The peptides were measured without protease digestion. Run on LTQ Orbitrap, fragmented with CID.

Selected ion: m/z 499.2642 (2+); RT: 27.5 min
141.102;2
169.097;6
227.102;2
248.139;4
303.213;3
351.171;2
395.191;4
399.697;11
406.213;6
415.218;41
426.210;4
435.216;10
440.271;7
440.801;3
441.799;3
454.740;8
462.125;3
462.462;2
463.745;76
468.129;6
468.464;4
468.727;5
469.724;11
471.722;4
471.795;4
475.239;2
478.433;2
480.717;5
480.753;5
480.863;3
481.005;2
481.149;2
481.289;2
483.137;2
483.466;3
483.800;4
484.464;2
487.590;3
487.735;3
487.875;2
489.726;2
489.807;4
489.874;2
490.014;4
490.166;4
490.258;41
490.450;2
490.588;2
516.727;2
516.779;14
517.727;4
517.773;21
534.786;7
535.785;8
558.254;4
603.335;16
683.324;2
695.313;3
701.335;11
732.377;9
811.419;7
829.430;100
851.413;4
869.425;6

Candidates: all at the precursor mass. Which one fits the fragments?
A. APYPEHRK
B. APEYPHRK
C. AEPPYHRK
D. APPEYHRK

Answer: D

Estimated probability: 99%
Peaks accounted for: y6 (829.430), y7++ (463.745), p-H2O++ (490.258), y6++ (415.218), y4 (603.335), y5 (732.377), y7-H2O++ (454.740), y6-H2O (811.419), y3 (440.271), y6-H2O++ (406.213), b2 (169.097), b7++ (426.210), b4 (395.191), b3-H2O (248.139), b5 (558.254), b7 (851.413), y2 (303.213), b6 (695.313), a2 (141.102), int PE (227.102), int PEYHR (683.324)